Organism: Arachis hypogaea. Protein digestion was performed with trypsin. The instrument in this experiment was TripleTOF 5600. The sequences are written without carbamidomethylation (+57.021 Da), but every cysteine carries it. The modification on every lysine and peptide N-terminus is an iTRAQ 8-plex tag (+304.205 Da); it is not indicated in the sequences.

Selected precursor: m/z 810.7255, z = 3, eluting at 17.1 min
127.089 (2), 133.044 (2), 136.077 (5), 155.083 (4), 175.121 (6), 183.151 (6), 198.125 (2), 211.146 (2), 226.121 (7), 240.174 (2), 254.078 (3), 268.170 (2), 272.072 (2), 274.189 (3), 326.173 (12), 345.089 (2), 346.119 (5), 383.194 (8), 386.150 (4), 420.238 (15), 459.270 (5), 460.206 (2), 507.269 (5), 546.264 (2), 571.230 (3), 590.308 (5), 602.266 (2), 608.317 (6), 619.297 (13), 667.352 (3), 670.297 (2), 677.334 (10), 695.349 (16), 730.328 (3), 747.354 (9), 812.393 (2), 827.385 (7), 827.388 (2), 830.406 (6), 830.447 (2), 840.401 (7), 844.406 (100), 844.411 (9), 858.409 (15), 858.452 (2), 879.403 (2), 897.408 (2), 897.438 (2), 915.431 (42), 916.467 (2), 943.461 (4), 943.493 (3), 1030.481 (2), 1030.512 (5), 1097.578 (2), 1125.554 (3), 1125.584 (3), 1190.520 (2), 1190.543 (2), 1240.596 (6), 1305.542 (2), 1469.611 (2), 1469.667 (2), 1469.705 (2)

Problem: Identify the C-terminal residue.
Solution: Residue: arginine (R).

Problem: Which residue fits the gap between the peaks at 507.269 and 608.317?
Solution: They sit 101.048 apart, and that matches threonine (T) (residue mass 101.048).

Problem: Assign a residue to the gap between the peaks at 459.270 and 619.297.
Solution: Gap of 160.027 observed, consistent with residue mass 160.031 for cysteine (C) with carbamidomethylation.

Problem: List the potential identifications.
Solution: DSTSYGPLDCSVPQCGQVR, high

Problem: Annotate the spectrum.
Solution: b6 (915.431); b4 (695.349); b1 (420.238); b5 (858.409); y5 (619.297); PLD internal (326.173); b4-H2O (677.334); y7 (844.411); y6 (747.354); GPLD internal (383.194); b5-H2O (840.401); y7-NH3 (827.385); b9 (1240.596); b3 (608.317); y1 (175.121); y9 (1030.512); immonium Y (136.077); b2 (507.269); y4 (459.270); QCG internal (346.119); b3-H2O (590.308); PQC internal (386.150); b8 (1125.584); y6-NH3 (730.328); PQCGQ internal (571.230); y8 (943.493); a4 (667.352); y2 (274.189); y10 (1190.543); immonium C(cam) (133.044); b11-H2O (1469.667); y11 (1305.542); PQCGQV internal (670.297); y5-NH3 (602.266); PL internal (211.146); b6-H2O (897.438); a8 (1097.578)

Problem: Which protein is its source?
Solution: Peptidase A1 domain-containing protein (Ahy_A08g038528, A0A445BTN3), residues 173 to 191; number of other genes with the same peptide: 1.

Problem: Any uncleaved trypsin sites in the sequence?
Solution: No site was missed.

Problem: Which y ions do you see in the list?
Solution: y1, y2, y4, y5, y6, y7, y8, y9, y10 and y11.